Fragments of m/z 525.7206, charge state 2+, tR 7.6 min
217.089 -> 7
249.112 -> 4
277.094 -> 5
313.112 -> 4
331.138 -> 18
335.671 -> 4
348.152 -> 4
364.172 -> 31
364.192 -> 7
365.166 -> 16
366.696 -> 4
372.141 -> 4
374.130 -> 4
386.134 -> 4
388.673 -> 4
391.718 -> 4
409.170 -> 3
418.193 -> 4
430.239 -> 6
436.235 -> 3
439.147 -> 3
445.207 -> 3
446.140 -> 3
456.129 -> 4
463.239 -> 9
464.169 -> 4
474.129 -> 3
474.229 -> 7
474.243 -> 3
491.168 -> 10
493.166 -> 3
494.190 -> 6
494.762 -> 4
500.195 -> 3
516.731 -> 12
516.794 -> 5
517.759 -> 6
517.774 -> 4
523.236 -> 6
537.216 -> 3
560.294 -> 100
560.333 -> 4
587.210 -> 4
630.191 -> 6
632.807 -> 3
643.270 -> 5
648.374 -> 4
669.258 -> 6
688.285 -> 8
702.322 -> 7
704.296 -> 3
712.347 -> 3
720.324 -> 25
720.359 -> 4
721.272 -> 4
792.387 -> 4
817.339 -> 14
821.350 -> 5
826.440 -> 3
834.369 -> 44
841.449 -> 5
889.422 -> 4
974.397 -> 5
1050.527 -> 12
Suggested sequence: SENC[Carbamidomethyl]PVC[Carbamidomethyl]GK
How sure: 0.99
Alternative assignments: -
Modified residues: carbamidomethylation on C4 and carbamidomethylation on C7 | Formula: C40H67N13O16S2 | Calculated mass: 1049.4270 Da | Precursor error: -0.4 ppm | Intensity explained: 44% | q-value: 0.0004
Peak assignments:
ion	m/z
y5	560.294
y7	834.369
y3	364.172
y6	720.324
y7-NH3	817.339
y4	463.239
int(NC[Carbamidomethyl]P)	372.141
b4-NH3	474.129

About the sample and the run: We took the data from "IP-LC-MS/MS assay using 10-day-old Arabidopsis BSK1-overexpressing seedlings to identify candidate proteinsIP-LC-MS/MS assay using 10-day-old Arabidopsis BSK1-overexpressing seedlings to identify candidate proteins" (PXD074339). Sample organism: Arabidopsis thaliana. The study seeks proteins that interact with the kinase BSK1 in Arabidopsis. The digest was prepared with trypsin. The instrument in this experiment was timsTOF Pro; ions were fragmented by CID.